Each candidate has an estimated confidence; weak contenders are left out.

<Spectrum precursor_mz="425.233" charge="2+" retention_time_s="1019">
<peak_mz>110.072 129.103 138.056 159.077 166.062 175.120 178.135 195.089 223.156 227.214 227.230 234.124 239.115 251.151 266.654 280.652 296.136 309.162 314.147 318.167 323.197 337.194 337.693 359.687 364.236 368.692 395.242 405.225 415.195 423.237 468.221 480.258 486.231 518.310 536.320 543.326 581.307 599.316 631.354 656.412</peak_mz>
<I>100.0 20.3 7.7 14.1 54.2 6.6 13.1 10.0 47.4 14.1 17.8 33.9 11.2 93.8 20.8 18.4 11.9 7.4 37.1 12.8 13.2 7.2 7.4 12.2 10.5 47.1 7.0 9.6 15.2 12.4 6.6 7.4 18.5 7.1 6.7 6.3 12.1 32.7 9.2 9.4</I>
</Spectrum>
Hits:
* LHLATHGT	99%
Molecular formula: C37H60N12O11
Theoretical neutral mass: 848.4505 Da
Matched intensity: 63%
Bond coverage: 6 of 7
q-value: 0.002
Organism: Danio rerio
Precursor neutral mass: 848.451 Da
Termini: one end was not made by the enzyme
Peak annotations:
314.147: y3
415.195: y4
486.231: y5
599.316: y6
368.692: y7++
251.151: b2
364.236: b3
536.320: b5
337.194: b6++
159.077: y2-H2O
296.136: y3-H2O
468.221: y5-H2O
581.307: y6-H2O
359.687: y7-H2O++
518.310: b5-H2O
223.156: a2
195.089: int(HG)
239.115: int(TH)
423.237: int(HLAT)
110.072: Imm-H

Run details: The biological material was derived from Danio rerio. Protease for the digest: trypsin. Fragmentation: HCD.